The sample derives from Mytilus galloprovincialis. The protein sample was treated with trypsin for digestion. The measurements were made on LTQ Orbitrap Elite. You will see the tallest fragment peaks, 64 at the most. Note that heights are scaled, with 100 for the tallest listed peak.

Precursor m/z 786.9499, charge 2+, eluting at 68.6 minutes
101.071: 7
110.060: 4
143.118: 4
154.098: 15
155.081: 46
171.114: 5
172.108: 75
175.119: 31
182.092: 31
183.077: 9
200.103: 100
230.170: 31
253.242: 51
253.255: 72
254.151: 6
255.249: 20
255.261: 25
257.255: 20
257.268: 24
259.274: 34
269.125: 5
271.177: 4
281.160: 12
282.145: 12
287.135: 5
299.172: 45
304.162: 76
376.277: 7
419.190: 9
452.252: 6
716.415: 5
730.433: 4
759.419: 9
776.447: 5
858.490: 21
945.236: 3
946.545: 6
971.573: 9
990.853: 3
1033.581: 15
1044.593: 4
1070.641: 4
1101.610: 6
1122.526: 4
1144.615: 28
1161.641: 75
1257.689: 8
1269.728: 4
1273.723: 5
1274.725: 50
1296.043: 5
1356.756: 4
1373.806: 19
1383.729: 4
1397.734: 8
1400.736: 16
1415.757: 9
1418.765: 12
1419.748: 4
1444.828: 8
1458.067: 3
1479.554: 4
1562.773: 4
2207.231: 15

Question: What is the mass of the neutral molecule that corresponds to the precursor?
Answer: The calculation (m/z − 1.00728) × 2 returns 1571.885 Da.

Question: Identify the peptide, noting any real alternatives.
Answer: QAVLGASAVK[TMT6plex]DER
Estimated probability: 99%

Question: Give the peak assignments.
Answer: 200.103 b2, 304.162 y2, 1161.641 y9, 172.108 a2, 1274.725 y10, 299.172 b3, 182.092 b2-H2O, 175.119 y1, 230.170 intact tag, 1144.615 y9-NH3, 858.490 y5-NH3, 1373.806 y11, 1033.581 y7, 281.160 b3-H2O, 282.145 b3-NH3, 183.077 b2-NH3, 759.419 y4-NH3, 419.190 y3, 1257.689 y10-NH3, 1444.828 y12, 101.071 a1, 946.545 y6, 452.252 b5-NH3, 287.135 y2-NH3, 171.114 internal AV, 776.447 y4, 143.118 internal AV-CO, 1356.756 y11-NH3, 1269.728 b11, 271.177 a3

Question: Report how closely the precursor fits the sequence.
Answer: The calculated value is m/z 786.9490, and the resulting error is +1.2 ppm.

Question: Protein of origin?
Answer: Nucleophosmin 1 (MGAL_10B087379, A0A8B6CK33), residues 50 to 62.

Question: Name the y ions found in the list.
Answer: y1, y2, y3, y4, y6, y7, y9, y10, y11 and y12.

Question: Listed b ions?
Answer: b2, b3 and b11.